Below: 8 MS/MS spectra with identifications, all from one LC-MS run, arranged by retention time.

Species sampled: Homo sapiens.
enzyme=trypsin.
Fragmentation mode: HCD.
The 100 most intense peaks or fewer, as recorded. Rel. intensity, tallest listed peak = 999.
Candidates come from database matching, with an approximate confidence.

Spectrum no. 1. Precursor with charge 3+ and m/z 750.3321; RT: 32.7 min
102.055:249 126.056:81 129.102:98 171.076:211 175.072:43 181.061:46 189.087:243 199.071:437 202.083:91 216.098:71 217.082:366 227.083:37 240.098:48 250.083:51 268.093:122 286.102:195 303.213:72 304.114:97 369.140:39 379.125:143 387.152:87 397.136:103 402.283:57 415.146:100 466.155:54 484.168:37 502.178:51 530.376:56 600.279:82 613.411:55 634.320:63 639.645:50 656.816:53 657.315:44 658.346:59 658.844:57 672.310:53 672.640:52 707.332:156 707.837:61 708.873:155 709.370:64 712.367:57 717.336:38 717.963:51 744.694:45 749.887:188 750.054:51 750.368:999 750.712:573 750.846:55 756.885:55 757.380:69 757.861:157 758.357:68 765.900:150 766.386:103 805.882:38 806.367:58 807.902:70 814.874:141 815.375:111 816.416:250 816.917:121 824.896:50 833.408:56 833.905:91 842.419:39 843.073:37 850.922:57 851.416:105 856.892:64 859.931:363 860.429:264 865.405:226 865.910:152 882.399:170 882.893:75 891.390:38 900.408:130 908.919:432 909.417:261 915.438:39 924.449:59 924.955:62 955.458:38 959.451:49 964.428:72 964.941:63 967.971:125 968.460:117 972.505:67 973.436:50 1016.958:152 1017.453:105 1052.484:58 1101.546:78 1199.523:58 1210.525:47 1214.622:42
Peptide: ESSESTNTTIEDEDT[Phospho]KVRK
Reliability: 0.98
Taxon: Homo sapiens
Order not shown by the fragments: E1-S2, E11-D12, E13-T15, R18-K19
Labelled peaks: 303.213 y2, 402.283 y3, 530.376 y4, 955.458 y7, 1199.523 y9, 600.279 y9^2+, 656.816 y10^2+, 707.332 y11^2+, 757.861 y12^2+, 814.874 y13^2+, 865.405 y14^2+, 908.919 y15^2+, 973.436 y16^2+, 1016.958 y17^2+, 217.082 b2, 304.114 b3, 129.102 y1-18, 613.411 y5-98, 972.505 y8-98, 1052.484 y8-18, 1101.546 y9-98, 1214.622 y10-98, 658.346 y11-98^2+, 708.873 y12-98^2+, 765.900 y13-98^2+, 805.882 y13-18^2+, 806.367 y13-17^2+, 816.416 y14-98^2+, 856.892 y14-17^2+, 859.931 y15-98^2+, 900.408 y15-17^2+, 924.449 y16-98^2+, 964.428 y16-18^2+, 967.971 y17-98^2+, 199.071 b2-18, 286.102 b3-18, 415.146 b4-18, 502.178 b5-18, 102.055 a1, 189.087 a2, 175.072 int SS, 216.098 int TN, 657.315 y10^2+ isotope, 658.844 y11-98^2+ isotope, 707.837 y11^2+ isotope, 709.370 y12-98^2+ isotope, 758.357 y12^2+ isotope, 815.375 y13^2+ isotope, 816.917 y14-98^2+ isotope, 860.429 y15-98^2+ isotope, 865.910 y14^2+ isotope, 909.417 y15^2+ isotope, 924.955 y16-98^2+ isotope, 1017.453 y17^2+ isotope

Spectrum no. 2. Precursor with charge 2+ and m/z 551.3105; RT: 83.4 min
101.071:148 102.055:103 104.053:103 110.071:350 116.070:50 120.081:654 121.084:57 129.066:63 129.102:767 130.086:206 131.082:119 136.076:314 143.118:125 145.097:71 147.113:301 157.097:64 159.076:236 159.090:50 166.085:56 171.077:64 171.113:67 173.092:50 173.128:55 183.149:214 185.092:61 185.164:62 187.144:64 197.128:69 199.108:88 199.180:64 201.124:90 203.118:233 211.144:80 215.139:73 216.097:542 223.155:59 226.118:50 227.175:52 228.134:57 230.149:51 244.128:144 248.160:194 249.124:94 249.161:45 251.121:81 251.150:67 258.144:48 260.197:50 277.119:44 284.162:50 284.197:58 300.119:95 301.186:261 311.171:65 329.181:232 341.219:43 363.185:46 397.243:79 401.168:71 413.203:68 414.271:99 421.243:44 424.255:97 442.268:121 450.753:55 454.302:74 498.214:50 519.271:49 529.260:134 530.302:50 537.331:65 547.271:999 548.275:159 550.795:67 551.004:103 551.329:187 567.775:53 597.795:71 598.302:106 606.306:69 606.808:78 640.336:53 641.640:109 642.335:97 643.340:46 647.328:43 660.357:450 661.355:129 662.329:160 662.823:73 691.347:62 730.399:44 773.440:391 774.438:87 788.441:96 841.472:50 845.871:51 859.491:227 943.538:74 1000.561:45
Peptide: TGGLLLPSDTK
Reliability: 0.99
Taxon: Homo sapiens
Cleavage: one end was not made by the enzyme
Order not shown by the fragments: P7-S8
Labelled peaks: 147.113 y1, 248.160 y2, 363.185 y3, 547.271 y5, 660.357 y6, 773.440 y7, 943.538 y9, 1000.561 y10, 159.076 b2, 216.097 b3, 329.181 b4, 442.268 b5, 129.102 y1-18, 130.086 y1-17, 230.149 y2-18, 529.260 y5-18, 311.171 b4-18, 424.255 b5-18, 131.082 a2, 301.186 a4, 414.271 a5, 228.134 int GGL, 284.197 int GLL, 300.119 int PSD, 341.219 int GGLL, 401.168 int PSDT, 413.203 int LPSD, 249.161 y2 isotope, 548.275 y5 isotope, 661.355 y6 isotope, 774.438 y7 isotope

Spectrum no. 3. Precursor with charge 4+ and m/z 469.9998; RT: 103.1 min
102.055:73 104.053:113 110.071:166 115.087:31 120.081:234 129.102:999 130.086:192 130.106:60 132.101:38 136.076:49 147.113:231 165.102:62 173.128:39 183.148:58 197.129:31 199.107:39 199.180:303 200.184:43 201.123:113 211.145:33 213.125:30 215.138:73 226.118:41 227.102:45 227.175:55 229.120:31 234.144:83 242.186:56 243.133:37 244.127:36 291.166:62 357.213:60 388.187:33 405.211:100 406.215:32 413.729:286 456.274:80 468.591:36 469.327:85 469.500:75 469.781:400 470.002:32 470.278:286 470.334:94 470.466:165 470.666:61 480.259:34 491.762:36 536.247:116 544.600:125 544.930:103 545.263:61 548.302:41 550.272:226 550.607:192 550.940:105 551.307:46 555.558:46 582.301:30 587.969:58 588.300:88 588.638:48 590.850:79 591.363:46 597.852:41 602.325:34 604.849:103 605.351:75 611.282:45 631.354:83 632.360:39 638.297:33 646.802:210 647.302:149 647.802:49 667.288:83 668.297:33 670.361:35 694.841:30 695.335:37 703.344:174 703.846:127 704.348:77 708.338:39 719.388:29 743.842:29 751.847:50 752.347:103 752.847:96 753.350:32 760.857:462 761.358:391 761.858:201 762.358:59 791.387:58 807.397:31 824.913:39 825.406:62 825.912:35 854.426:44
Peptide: ILKDIANRFHMMNGSK as its M+2 isotope
Reliability: 0.99
Taxon: Homo sapiens
Order not shown by the fragments: N7-H10
Labelled peaks: 147.113 y1, 234.144 y2, 291.166 y3, 405.211 y4, 536.247 y5, 667.288 y6, 611.282 y10^2+, 646.802 y11^2+, 703.344 y12^2+, 760.857 y13^2+, 550.272 y14^3+, 587.969 y15^3+, 227.175 b2, 604.849 b10^2+, 129.102 y1-18, 130.086 y1-17, 751.847 y13-18^2+, 752.347 y13-17^2+, 199.180 a2, 469.500 precursor^4+, 201.123 int DI-28, 229.120 int DI, 242.186 int LK, 244.127 int KD, 357.213 int LKD, 104.053 M immonium, 110.071 H immonium, 120.081 F immonium, 130.106 y1-18 isotope, 200.184 a2 isotope, 406.215 y4 isotope, 550.607 y14^3+ isotope, 550.940 y14^3+ 2nd isotope, 588.300 y15^3+ isotope, 588.638 y15^3+ 2nd isotope, 605.351 b10^2+ isotope, 647.302 y11^2+ isotope, 647.802 y11^2+ 2nd isotope, 668.297 y6 isotope, 703.846 y12^2+ isotope, 704.348 y12^2+ 2nd isotope, 752.847 y13-17^2+ isotope, 753.350 y13-17^2+ 2nd isotope, 761.358 y13^2+ isotope, 761.858 y13^2+ 2nd isotope, 762.358 y13^2+ 3rd isotope

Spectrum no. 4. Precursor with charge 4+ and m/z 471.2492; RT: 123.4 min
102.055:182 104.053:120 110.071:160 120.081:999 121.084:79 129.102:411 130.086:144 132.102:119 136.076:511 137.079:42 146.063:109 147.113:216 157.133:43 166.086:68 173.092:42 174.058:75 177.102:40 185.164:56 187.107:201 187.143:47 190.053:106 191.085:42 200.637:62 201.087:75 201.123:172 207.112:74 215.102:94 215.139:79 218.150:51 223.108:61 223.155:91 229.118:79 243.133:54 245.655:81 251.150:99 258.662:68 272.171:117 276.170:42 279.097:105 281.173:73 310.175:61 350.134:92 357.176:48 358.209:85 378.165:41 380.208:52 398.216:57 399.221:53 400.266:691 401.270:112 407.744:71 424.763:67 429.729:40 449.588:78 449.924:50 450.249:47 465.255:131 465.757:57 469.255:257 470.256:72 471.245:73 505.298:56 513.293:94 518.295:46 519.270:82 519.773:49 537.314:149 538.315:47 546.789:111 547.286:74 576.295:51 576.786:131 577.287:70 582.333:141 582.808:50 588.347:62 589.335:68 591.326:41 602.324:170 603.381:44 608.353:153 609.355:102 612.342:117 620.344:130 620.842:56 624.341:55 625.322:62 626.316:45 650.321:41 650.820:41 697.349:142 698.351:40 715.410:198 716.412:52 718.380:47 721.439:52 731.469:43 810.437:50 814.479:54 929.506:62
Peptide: FKEIAEAYDVLSDPRK as its M+1 isotope
Reliability: 0.99
Taxon: Homo sapiens
Order not shown by the fragments: F1-K2, E3-I4, S12-D13, P14-R15
Labelled peaks: 147.113 y1, 400.266 y3, 200.637 y3^2+, 602.324 y5, 715.410 y6, 358.209 y6^2+, 814.479 y7, 407.744 y7^2+, 929.506 y8, 465.255 y8^2+, 546.789 y9^2+, 276.170 b2, 518.295 b4, 589.335 b5, 718.380 b6, 129.102 y1-18, 130.086 y1-17, 350.134 int AYD, 378.165 int YDV, 102.055 E immonium, 120.081 F immonium, 136.076 Y immonium, 121.084 F immonium isotope, 137.079 Y immonium isotope, 401.270 y3 isotope, 465.757 y8^2+ isotope, 547.286 y9^2+ isotope, 716.412 y6 isotope

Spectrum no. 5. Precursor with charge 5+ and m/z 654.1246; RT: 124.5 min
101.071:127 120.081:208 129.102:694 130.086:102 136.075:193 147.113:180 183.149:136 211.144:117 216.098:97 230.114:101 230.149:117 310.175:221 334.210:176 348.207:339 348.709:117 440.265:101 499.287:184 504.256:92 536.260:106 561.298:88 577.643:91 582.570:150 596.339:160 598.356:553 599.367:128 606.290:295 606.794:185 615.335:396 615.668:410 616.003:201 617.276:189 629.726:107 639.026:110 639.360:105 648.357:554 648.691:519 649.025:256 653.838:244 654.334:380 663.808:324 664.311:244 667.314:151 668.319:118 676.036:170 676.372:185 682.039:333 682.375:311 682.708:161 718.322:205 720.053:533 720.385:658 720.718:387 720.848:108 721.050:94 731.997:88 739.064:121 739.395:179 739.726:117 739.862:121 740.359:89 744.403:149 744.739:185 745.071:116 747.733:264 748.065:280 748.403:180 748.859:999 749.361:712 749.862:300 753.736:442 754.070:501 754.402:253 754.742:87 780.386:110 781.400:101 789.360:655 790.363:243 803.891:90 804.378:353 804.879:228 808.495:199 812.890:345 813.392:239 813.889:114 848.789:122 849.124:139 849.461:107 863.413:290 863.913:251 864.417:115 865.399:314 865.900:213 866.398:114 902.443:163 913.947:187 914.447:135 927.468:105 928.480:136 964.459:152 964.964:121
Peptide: VDKGVVPLAGTDGETTTQGLDGLSERC[Carbamidomethyl]AQYK as its M+1 isotope
Reliability: 0.99
Taxon: Homo sapiens
Order not shown by the fragments: V1-V5, G10-E14, G22-Q29
Labelled peaks: 147.113 y1, 310.175 y2, 606.290 y10^2+, 663.808 y11^2+, 748.859 y13^2+, 812.890 y14^2+, 863.413 y15^2+, 964.459 y17^2+, 499.287 b5, 598.356 b6, 348.207 b7^2+, 808.495 b8, 440.265 b9^2+, 913.947 b19^2+, 129.102 y1-18, 130.086 y1-17, 739.862 y13-18^2+, 803.891 y14-18^2+, 804.378 y14-17^2+, 230.114 int AGT, 101.071 Q immonium, 136.075 Y immonium, 348.709 b7^2+ isotope, 606.794 y10^2+ isotope, 664.311 y11^2+ isotope, 740.359 y13-18^2+ isotope, 749.361 y13^2+ isotope, 749.862 y13^2+ 2nd isotope, 804.879 y14-17^2+ isotope, 813.392 y14^2+ isotope, 813.889 y14^2+ 2nd isotope, 863.913 y15^2+ isotope, 864.417 y15^2+ 2nd isotope, 914.447 b19^2+ isotope, 964.964 y17^2+ isotope

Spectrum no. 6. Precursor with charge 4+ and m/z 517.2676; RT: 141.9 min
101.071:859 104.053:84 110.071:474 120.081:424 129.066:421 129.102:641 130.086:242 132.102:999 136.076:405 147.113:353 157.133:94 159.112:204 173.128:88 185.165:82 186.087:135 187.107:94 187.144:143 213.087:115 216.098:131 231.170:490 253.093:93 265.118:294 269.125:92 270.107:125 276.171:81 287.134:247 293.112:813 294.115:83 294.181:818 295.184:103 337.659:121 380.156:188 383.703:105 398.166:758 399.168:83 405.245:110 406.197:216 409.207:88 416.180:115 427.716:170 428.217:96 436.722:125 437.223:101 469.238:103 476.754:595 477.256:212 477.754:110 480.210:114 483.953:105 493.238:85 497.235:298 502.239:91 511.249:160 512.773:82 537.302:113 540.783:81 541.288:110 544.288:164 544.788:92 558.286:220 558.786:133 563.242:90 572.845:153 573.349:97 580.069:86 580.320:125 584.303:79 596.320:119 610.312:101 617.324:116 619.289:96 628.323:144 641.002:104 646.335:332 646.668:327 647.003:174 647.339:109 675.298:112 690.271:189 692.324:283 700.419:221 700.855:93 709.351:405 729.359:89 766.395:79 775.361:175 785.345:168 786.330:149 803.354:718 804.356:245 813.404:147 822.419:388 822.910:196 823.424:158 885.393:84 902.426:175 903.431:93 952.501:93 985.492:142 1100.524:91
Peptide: GASVIRMLHDYIGDKDFK as its M+1 isotope
Reliability: 0.99
Order not shown by the fragments: G1-A2, I5-L8, Y11-I12, G13-D14
Labelled peaks: 147.113 y1, 294.181 y2, 409.207 y3, 537.302 y4, 709.351 y6, 985.492 y8, 1100.524 y9, 619.289 y10^2+, 584.303 y14^3+, 617.324 y15^3+, 646.335 y16^3+, 129.066 b2, 216.098 b3, 540.783 b10^2+, 129.102 y1-18, 130.086 y1-17, 276.171 y2-18, 692.324 y6-17, 101.071 a2, 416.180 int GDKD, 104.053 M immonium, 110.071 H immonium, 120.081 F immonium, 136.076 Y immonium, 295.184 y2 isotope, 541.288 b10^2+ isotope, 646.668 y16^3+ isotope, 647.003 y16^3+ 2nd isotope, 647.339 y16^3+ 3rd isotope

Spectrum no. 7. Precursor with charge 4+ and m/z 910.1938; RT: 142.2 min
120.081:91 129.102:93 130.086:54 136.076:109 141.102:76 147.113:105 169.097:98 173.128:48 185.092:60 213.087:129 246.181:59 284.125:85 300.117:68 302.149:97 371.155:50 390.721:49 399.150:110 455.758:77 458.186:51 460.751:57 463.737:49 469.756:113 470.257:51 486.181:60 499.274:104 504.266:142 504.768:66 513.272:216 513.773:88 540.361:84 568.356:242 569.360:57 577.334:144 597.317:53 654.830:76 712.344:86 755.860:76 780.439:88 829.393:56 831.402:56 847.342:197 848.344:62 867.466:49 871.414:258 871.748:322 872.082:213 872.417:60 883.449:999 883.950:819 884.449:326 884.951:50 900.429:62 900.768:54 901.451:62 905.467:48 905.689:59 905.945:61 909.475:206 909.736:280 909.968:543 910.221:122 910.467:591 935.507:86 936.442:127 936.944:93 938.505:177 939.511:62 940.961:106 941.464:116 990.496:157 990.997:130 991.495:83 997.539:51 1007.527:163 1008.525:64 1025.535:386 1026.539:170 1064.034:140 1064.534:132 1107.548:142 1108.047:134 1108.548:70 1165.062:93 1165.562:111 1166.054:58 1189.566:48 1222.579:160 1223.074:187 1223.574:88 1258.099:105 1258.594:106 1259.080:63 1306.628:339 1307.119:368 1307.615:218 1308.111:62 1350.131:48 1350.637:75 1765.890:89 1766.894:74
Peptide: RKPSVPDSASPADDSFVDPGERLYDLNMPAYVK as its M+1 isotope
Reliability: 0.99
Taxon: Homo sapiens
Order not shown by the fragments: R1-V5, P6-D7, P19-D25, L26-M28, P29-Y31
Labelled peaks: 147.113 y1, 246.181 y2, 577.334 y5, 935.507 y8, 1765.890 y15, 883.449 y15^2+, 940.961 y16^2+, 990.496 y17^2+, 1064.034 y18^2+, 1107.548 y19^2+, 1165.062 y20^2+, 1222.579 y21^2+, 1258.099 y22^2+, 1306.628 y23^2+, 871.414 y23^3+, 1350.131 y24^2+, 900.429 y24^3+, 568.356 b5, 780.439 b7, 390.721 b7^2+, 867.466 b8, 938.505 b9, 469.756 b9^2+, 1025.535 b10, 513.272 b10^2+, 597.317 b12^2+, 654.830 b13^2+, 712.344 b14^2+, 755.860 b15^2+, 829.393 b16^2+, 936.442 b18^2+, 129.102 y1-18, 130.086 y1-17, 460.751 b9-18^2+, 1007.527 b10-18, 504.266 b10-18^2+, 540.361 a5, 997.539 a10, 905.689 precursor-17^4+, 141.102 int PA-28, 169.097 int PA, 185.092 int PS, 213.087 int PD, 284.125 int PAD, 300.117 int PDS, 371.155 int PDSA, 399.150 int PADD, 458.186 int PDSAS, 486.181 int PADDS, 120.081 F immonium, 136.076 Y immonium, 470.257 b9^2+ isotope, 504.768 b10-18^2+ isotope, 513.773 b10^2+ isotope, 569.360 b5 isotope, 871.748 y23^3+ isotope, 872.082 y23^3+ 2nd isotope, 872.417 y23^3+ 3rd isotope, 883.950 y15^2+ isotope, 884.449 y15^2+ 2nd isotope, 884.951 y15^2+ 3rd isotope, 900.768 y24^3+ isotope, 905.945 precursor-17^4+ isotope, 936.944 b18^2+ isotope, 939.511 b9 isotope, 941.464 y16^2+ isotope, 990.997 y17^2+ isotope, 991.495 y17^2+ 2nd isotope, 1008.525 b10-18 isotope, 1026.539 b10 isotope, 1064.534 y18^2+ isotope, 1108.047 y19^2+ isotope, 1108.548 y19^2+ 2nd isotope, 1165.562 y20^2+ isotope, 1166.054 y20^2+ 2nd isotope, 1223.074 y21^2+ isotope, 1223.574 y21^2+ 2nd isotope, 1258.594 y22^2+ isotope, 1307.119 y23^2+ isotope, 1307.615 y23^2+ 2nd isotope, 1308.111 y23^2+ 3rd isotope, 1350.637 y24^2+ isotope, 1766.894 y15 isotope

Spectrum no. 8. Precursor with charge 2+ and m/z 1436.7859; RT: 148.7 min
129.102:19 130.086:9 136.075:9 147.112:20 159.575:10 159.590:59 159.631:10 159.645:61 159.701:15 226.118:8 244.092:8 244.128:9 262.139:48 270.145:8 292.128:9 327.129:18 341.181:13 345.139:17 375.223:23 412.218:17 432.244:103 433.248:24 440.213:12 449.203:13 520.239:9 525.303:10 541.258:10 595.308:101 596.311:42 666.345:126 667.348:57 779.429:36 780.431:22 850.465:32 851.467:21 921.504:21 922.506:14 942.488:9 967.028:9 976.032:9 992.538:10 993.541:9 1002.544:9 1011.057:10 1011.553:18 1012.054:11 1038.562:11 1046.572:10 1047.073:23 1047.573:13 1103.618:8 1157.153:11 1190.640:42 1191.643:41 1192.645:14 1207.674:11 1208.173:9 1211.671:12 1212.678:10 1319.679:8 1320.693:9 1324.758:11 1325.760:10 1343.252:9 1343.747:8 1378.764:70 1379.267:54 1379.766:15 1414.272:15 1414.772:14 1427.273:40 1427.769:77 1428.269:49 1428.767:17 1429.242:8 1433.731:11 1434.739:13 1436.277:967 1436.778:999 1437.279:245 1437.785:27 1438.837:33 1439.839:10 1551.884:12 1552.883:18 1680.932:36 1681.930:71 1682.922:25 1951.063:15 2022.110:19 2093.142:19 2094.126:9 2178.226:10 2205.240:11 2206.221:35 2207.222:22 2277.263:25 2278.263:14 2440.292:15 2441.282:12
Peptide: DAGTITGLNVLRIIN[Deamidated]EPTAAAIAYGLDK as its M+1 isotope
Reliability: 0.90
Taxon: Homo sapiens
Order not shown by the fragments: G7-V10, L11-R12, P17-T18
Labelled peaks: 147.112 y1, 262.139 y2, 375.223 y3, 432.244 y4, 595.308 y5, 666.345 y6, 779.429 y7, 850.465 y8, 921.504 y9, 992.538 y10, 1190.640 y12, 1319.679 y13, 1434.739 y14, 1157.153 y22^2+, 1207.674 y23^2+, 1343.252 y26^2+, 1378.764 y27^2+, 244.092 b3, 345.139 b4, 942.488 b10, 1211.671 b12, 1324.758 b13, 1552.883 b15, 1681.930 b16, 1951.063 b19, 976.032 b19^2+, 2022.110 b20, 1011.553 b20^2+, 2093.142 b21, 1047.073 b21^2+, 2206.221 b22, 1103.618 b22^2+, 2277.263 b23, 2440.292 b24, 129.102 y1-18, 130.086 y1-17, 244.128 y2-18, 327.129 b4-18, 440.213 b5-18, 541.258 b6-18, 1038.562 b11-17, 967.028 b19-18^2+, 1002.544 b20-18^2+, 2178.226 a22, 1427.273 precursor-18^2+, 1427.769 precursor-17^2+, 1436.277 precursor^2+, 270.145 int PTA, 292.128 int AYG, 341.181 int PTAA, 412.218 int PTAAA, 449.203 int YGLD, 525.303 int PTAAAI, 136.075 Y immonium, 433.248 y4 isotope, 596.311 y5 isotope, 667.348 y6 isotope, 780.431 y7 isotope, 851.467 y8 isotope, 922.506 y9 isotope, 993.541 y10 isotope, 1012.054 b20^2+ isotope, 1047.573 b21^2+ isotope, 1191.643 y12 isotope, 1192.645 y12 2nd isotope, 1208.173 y23^2+ isotope, 1212.678 b12 isotope, 1320.693 y13 isotope, 1325.760 b13 isotope, 1343.747 y26^2+ isotope, 1379.267 y27^2+ isotope, 1379.766 y27^2+ 2nd isotope, 1428.269 precursor-17^2+ isotope, 1428.767 precursor-17^2+ 2nd isotope, 1436.778 precursor^2+ isotope, 1437.279 precursor^2+ 2nd isotope, 1437.785 precursor^2+ 3rd isotope, 1682.922 b16 isotope, 2207.222 b22 isotope, 2278.263 b23 isotope, 2441.282 b24 isotope